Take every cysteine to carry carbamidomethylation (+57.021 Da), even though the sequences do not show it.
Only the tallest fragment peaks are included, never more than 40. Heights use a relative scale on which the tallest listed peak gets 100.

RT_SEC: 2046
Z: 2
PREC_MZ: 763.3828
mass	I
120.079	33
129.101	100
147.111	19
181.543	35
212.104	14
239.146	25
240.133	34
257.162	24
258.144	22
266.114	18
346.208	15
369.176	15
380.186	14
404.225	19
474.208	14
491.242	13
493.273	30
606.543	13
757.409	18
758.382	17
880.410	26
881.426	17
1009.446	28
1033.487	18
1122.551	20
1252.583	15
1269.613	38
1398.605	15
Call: KQFIENGSEFAQK 99%
PTMs: none
Calculated mass: 1524.7573 Da
Precursor error: -4.1 ppm
Explained intensity: 70%
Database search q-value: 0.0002
Organism: Homo sapiens
Residues whose order the peaks leave open: K1-Q2, N6-E9, A11-Q12
Peak annotations:
147.111  y1
346.208  y3
493.273  y4
880.410  y8
1009.446  y9
1122.551  y10
1269.613  y11
257.162  b2
404.225  b3
1033.487  b9
129.101  y1-H2O
258.144  y2-NH3
1252.583  y11-NH3
239.146  b2-H2O
240.133  b2-NH3
120.079  Imm-F

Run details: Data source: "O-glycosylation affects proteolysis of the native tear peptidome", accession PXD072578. The sample originates from Homo sapiens. The sample: material: tear fluid; extract: endogenous peptides (10 kDa filtrate). Which protease was used? None; the peptides were measured undigested. Peptides were fragmented with HCD and the spectra were recorded on Orbitrap Eclipse.